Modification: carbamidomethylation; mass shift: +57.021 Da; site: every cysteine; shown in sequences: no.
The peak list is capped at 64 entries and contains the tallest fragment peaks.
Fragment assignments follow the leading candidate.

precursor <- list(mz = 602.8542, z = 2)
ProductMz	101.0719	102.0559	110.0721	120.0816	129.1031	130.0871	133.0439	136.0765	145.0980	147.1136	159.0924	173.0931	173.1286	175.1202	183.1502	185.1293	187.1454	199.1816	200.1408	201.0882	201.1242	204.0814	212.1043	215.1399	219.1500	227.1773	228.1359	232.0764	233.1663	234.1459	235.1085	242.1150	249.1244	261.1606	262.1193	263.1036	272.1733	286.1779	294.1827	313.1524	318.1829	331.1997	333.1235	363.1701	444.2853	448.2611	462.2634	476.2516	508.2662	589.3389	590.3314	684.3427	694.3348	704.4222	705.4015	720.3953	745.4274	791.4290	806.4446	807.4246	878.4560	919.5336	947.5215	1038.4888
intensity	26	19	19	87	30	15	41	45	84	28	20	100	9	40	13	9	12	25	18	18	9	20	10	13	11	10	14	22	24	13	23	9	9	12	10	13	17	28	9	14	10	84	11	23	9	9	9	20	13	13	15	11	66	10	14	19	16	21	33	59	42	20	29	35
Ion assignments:
  147.1136 y(1) +K
  234.1459 y(2) +S
  331.1997 y(3) +P
  444.2853 y(4) +I
  705.4015 y(6) +FN
  806.4446 y(7) +T
  919.5336 y(8) +I
  173.0931 b(2) +TA
  286.1779 b(3) +I
  129.1031 y(1)-H2O
  130.0871 y(1)-NH3
  145.0980 a(2)
  363.1701 int TFN
  476.2516 int ITFN
  120.0816 immonium F
Interpretation: TAIITFNIPSK
Reliability: 0.99
PTMs: none; Precursor error: +6.2 ppm; Explained intensity: 38%; Bonds covered: 8 of 10; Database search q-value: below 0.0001; Protein match: Dodecenoyl-CoA isomerase (ECI1, Q5A318); Protein positions: 45-55; Neutral mass: 1203.694 Da; Order not shown by the fragments: T1-A2, F6-N7

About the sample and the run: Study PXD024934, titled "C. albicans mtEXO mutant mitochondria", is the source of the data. The origin of the sample is Candida albicans. Sample details: material: isolated mitochondria; extract: FASP trypsin digest. Digestion of the proteins employed trypsin. Recorded with HCD fragmentation (instrument: LTQ Orbitrap Elite).